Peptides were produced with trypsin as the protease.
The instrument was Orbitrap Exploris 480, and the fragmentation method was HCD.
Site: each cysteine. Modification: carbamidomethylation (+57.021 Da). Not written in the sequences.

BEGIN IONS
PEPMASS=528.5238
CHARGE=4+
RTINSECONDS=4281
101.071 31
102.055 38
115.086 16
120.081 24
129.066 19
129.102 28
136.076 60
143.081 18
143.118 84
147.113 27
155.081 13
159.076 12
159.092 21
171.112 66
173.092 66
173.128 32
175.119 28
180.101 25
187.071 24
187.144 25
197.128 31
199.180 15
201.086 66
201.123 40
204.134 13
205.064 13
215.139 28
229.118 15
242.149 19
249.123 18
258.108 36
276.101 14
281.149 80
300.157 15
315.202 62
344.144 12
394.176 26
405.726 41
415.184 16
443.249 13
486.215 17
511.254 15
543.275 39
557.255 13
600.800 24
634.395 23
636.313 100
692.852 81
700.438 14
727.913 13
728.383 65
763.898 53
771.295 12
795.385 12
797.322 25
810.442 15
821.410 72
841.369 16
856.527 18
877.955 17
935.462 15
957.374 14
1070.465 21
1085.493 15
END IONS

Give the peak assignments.
E immonium: 102.06
a(2): 143.12
b(2): 171.11
y(1): 175.12
b(3): 242.15
internal AAD: 258.11
internal ADL: 300.16
internal DLD: 344.14
internal ADLD: 415.18
y(7)(2+): 443.25
y(10)(2+): 600.80
y(11)(2+): 636.31
y(13)(2+): 728.38
y(14)(2+): 763.90
y(15)(2+): 821.41
y(16)(2+): 877.96
y(17)(2+): 935.46

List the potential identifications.
VAADLDAAIADAEKRPEAER
Certainty: 99%

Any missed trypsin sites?
1 altogether: after K14.

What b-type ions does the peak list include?
b2 and b3.